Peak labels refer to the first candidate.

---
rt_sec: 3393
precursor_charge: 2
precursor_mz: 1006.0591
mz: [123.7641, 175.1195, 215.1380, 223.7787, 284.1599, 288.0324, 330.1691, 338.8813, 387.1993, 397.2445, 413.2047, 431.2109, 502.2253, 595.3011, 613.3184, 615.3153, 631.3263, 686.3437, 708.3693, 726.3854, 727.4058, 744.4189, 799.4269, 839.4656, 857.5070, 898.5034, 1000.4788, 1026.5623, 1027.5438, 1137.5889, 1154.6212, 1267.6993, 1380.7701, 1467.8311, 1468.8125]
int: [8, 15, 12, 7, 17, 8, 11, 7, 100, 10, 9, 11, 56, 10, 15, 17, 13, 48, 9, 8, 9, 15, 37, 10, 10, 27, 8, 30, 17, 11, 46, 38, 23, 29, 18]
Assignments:
| m/z | ion |
|---|---|
| 175.1195 | y1 +R |
| 387.1993 | y3 +PD |
| 502.2253 | y4 +D |
| 615.3153 | y5 +I |
| 686.3437 | y6 +A |
| 799.4269 | y7 +I |
| 898.5034 | y8 +V |
| 1026.5623 | y9 +Q |
| 1154.6212 | y10 +Q |
| 1267.6993 | y11 +L |
| 1380.7701 | y12 +L |
| 1467.8311 | y13 +S |
| 215.1380 | b2 +IT |
| 631.3263 | b6 |
| 744.4189 | b7 +L |
| 857.5070 | b8 +L |
| 1137.5889 | y10-NH3 |
| 284.1599 | b3-H2O |
| 397.2445 | b4-H2O |
| 613.3184 | b6-H2O |
| 330.1691 | int SLE |
ID: ITSLESLLQQVIAIDPDR - 99%
PTMs: none
Elemental formula: C88H151N23O30
Theoretical neutral mass: 2010.0997 Da
Precursor mass error: +2.0 ppm
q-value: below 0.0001
Protein: YicC-like domain-containing protein (Celly_1660, F0RAS8)
Taxon: Cellulophaga lytica
Neutral mass: 2010.104 Da
Stretches of unproven order: I1-T2, S3-E5, P16-D17

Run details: The study covers Cellulophaga lytica and Pseudosulfitobacter pseudonitzschiae. Recorded for this sample: material: cells from agar colonies; medium: RMAR agar (1.2% agar). The enzyme used for digestion was trypsin. Tandem mass spectra were obtained on Orbitrap Exploris 480 by means of HCD fragmentation.